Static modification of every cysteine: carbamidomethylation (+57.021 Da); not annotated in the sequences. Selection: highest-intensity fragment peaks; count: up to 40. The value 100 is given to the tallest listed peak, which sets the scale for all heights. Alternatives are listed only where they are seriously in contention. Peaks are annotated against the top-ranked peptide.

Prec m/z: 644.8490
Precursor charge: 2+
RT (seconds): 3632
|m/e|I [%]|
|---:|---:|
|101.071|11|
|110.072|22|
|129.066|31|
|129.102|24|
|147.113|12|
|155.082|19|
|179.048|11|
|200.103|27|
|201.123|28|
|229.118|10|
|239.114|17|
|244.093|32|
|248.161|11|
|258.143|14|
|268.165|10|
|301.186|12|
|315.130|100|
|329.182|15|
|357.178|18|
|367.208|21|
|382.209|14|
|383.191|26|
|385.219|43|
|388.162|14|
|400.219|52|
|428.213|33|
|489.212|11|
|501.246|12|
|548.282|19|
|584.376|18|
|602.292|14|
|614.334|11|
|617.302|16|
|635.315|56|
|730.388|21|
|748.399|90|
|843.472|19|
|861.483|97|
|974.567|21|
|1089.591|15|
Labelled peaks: y1 +K = 147.113, y2 +T = 248.161, y3 +H = 385.219, y4 +Y = 548.282, y5 +S = 635.315, y6 +I = 748.399, y7 +I = 861.483, y8 +I = 974.567, y9 +D = 1089.591, b2 +AG = 129.066, b3 +A = 200.103, b4 +D = 315.130, b5 +I = 428.213, y1-H2O = 129.102, y3-H2O = 367.208, y5-H2O = 617.302, y6-H2O = 730.388, y7-H2O = 843.472, a2 = 101.071, a5 = 400.219, internal IS = 201.123, internal DI = 229.118, internal HT = 239.114, internal GAD = 244.093, internal GADI = 357.178, internal SYH = 388.162, internal SYHT = 489.212, internal ISYH = 501.246, immonium H = 110.072
Peptide call: AGADIIISYHTK
Probability correct: 0.99
Other candidates: none
Formula: C58H93N15O18; Calculated monoisotopic mass: 1287.6823 Da; Observed mass: 1287.683 Da

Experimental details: Sampled organism(s): Helicobacter cinaedi CCUG 18818 = ATCC BAA-847. Recorded for this sample: strain: ATCC BAA-847. The protease used was trypsin. What were the spectra measured on? Q Exactive HF.